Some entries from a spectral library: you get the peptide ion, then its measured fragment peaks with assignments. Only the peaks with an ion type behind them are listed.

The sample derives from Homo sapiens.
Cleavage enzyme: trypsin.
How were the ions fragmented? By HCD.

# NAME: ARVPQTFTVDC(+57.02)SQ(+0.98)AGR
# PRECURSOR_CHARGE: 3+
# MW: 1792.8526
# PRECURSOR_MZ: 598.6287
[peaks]
101.072/103 <Imm-Q>, 120.082/898 <Imm-F>, 158.093/105 <y1-NH3>, 173.093/216 <Q(+0.98)A-CO internal>, 173.129/256 <TV-CO internal>, 175.120/340 <y1>,
201.088/163 <Q(+0.98)A internal>, 201.124/95 <TV internal>, 211.120/141 <b2-NH3>, 226.120/144 <PQ internal>, 232.142/94 <y2>, 303.179/226 <y3>,
327.215/189 <b3>, 432.222/116 <y4>, 442.245/139 <b8-H2O²⁺>, 519.254/378 <y5>, 552.327/359 <b5>, 625.380/137 <a6>,
635.369/252 <b6-H2O>, 653.376/360 <b6>, 679.285/600 <y6>, 794.310/999 <y7>, 800.447/238 <b7>, 873.502/100 <a8>,
883.481/311 <b8-H2O>, 893.378/439 <y8>, 901.496/173 <b8>, 994.435/461 <y9>
$$$$
Posterior probability: 99%

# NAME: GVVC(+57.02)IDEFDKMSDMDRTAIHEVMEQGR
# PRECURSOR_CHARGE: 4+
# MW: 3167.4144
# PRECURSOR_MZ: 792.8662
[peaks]
102.056/83 <Imm-E>, 104.054/66 <Imm-M>, 110.072/325 <Imm-H>, 120.081/283 <Imm-F>, 129.103/999 <a2>, 133.044/114 <Imm-C(cam)>,
157.098/435 <b2>, 175.120/135 <y1>, 201.125/96 <ID-CO internal>, 229.120/73 <ID internal>, 245.078/81 <DE internal>, 246.129/349 <C(+57.02)I-CO internal>,
256.166/190 <b3>, 260.107/237 <VC(+57.02) internal>, 274.124/77 <C(+57.02)I internal>, 360.201/110 <y3>, 389.153/120 <C(+57.02)ID internal>, 489.244/88 <y4>,
493.235/107 <y8²⁺>, 620.283/329 <y5>, 702.326/80 <y6-NH3>, 712.004/90 <y18³⁺>, 712.334/152 <y18³⁺ isotope>, 713.869/192 <y12²⁺>,
719.351/396 <y6>, 753.838/105 <y25⁴⁺>, 754.094/156 <y25⁴⁺ isotope>, 754.346/198 <y25⁴⁺ 2nd isotope>, 799.366/99 <y20³⁺>, 799.703/203 <y20³⁺ isotope>,
836.902/216 <y14²⁺>, 842.384/103 <y21³⁺>, 848.398/291 <y7>, 880.723/319 <y22³⁺>, 894.419/80 <y15²⁺>, 918.424/285 <y23³⁺>,
918.754/532 <y23³⁺ isotope>, 937.929/233 <y16²⁺>, 971.770/431 <y24³⁺>, 985.447/122 <y8>, 1003.451/387 <y17²⁺>, 1067.504/234 <y18²⁺>,
1092.509/71 <b19²⁺>, 1125.013/134 <y19²⁺>, 1198.551/87 <y20²⁺>, 1263.081/98 <y21²⁺>, 1320.584/100 <y22²⁺>
$$$$
Posterior probability: 99%

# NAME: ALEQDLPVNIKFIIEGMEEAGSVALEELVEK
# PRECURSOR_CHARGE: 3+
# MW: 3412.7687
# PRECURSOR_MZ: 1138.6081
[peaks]
129.103/132 <y1-H2O>, 157.135/226 <a2>, 185.130/299 <b2>, 240.099/168 <EQ-H2O internal>, 243.135/135 <LE internal>, 244.095/104 <QD internal>,
258.110/123 <EQ internal>, 258.146/138 <y2-H2O>, 259.093/106 <EE internal>, 276.157/169 <y2>, 300.157/156 <IEG internal>, 311.174/228 <PVN internal>,
314.173/170 <b3>, 355.127/260 <EQD-H2O internal>, 357.178/86 <QDL internal>, 373.139/171 <EQD internal>, 375.226/225 <y3>, 413.243/96 <IIEG internal>,
424.259/209 <LPVN internal>, 442.234/91 <b4>, 486.222/135 <LEQD internal>, 488.312/186 <y4>, 539.246/184 <b5-H2O>, 552.356/109 <PVNIK internal>,
557.259/427 <b5>, 617.355/248 <y5>, 642.351/161 <a6>, 652.333/88 <b6-H2O>, 670.345/460 <b6>, 699.424/136 <PVNIKF internal>,
746.399/309 <y6>, 859.485/339 <y7>, 866.469/85 <b8>, 930.521/771 <y8>, 1029.590/306 <y9>, 1093.596/193 <b10>,
1116.625/314 <y10>, 1173.645/999 <y11>, 1244.685/511 <y12>, 1368.761/85 <b12>, 1372.746/307 <y25²⁺>, 1373.735/787 <y13>,
1481.857/137 <b13>, 1502.772/345 <y14>, 1594.929/135 <b14>, 1690.829/205 <y16>, 1819.879/124 <y17>
$$$$
Posterior probability: 99%